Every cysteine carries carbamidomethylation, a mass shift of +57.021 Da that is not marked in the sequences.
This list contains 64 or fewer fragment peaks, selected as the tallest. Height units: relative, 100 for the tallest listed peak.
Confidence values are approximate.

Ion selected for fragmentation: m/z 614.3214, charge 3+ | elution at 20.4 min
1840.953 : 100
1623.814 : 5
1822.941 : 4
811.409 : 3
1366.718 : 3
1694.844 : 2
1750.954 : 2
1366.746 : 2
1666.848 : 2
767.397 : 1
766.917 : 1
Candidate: unidentified

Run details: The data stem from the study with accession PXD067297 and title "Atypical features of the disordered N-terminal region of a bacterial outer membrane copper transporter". This one is from Caulobacter vibrioides NA1000. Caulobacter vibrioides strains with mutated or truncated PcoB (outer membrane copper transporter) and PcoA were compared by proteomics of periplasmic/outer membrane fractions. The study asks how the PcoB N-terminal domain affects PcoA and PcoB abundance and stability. Experimental condition: strain: NA1000; medium: PYE. Proteins were cut into peptides with trypsin. Instrument for these spectra: timsTOF Pro.